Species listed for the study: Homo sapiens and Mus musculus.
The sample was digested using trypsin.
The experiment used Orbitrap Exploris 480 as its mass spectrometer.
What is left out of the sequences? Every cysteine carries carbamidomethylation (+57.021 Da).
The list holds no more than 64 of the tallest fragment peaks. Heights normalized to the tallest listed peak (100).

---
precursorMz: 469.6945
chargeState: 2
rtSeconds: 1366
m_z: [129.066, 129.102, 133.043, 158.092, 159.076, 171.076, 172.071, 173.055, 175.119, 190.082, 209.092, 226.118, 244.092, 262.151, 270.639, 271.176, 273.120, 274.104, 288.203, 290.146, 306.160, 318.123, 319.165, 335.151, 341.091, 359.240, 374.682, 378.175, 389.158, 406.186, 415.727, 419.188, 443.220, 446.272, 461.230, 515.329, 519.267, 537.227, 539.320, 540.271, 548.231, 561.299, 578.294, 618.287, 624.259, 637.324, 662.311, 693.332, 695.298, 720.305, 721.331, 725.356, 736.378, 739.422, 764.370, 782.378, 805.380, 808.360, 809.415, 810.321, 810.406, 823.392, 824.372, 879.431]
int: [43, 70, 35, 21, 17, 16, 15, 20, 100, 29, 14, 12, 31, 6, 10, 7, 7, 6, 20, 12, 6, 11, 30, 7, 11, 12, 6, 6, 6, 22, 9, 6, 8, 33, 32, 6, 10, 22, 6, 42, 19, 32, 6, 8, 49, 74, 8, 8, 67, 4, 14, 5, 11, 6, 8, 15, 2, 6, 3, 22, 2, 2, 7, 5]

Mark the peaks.
175.119 y1 | 335.151 y2 | 406.186 y3 | 537.227 y4 | 624.259 y5 | 695.298 y6 | 810.321 y7 | 129.066 b2 | 244.092 b3 | 158.092 y1-NH3 | 318.123 y2-NH3 | 389.158 y3-NH3 | 274.104 int DAS | 133.043 Imm-C(cam)

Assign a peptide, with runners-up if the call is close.
  GADASMACR, 99%